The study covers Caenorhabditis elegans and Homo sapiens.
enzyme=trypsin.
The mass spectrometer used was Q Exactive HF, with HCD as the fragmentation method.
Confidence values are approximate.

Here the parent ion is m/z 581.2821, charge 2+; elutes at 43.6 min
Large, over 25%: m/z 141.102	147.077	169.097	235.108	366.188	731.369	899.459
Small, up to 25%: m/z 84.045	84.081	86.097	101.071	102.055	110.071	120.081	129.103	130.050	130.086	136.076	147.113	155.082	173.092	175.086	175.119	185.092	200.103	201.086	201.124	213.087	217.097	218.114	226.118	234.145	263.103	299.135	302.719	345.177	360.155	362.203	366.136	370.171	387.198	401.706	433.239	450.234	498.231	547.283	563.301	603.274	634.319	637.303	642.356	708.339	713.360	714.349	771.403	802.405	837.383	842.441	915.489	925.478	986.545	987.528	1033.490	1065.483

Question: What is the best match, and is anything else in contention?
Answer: DFPAPSNAQSK
Estimated confidence: confident

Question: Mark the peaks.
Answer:
  84.045 imm Q-NH3
  84.081 imm K-NH3
  101.071 imm Q
  120.081 imm F
  129.103 y1-H2O
  130.086 y1-NH3
  141.102 internal PA-CO
  147.113 y1
  169.097 internal PA
  185.092 internal PS
  200.103 internal AQ
  234.145 y2
  235.108 a2
  263.103 b2
  299.135 internal PSN
  345.177 y3-NH3
  360.155 b3
  362.203 y3
  366.188 y7(2+)
  370.171 internal APSN
  401.706 y8(2+)
  433.239 y4
  450.234 y9(2+)
  498.231 internal PSNAQ
  547.283 y5
  634.319 y6
  713.360 y7-H2O
  731.369 y7
  802.405 y8
  899.459 y9

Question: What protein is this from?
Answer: glutamate--tRNA ligase (ears-1, Q23315, Caenorhabditis elegans), residues 1134 to 1144.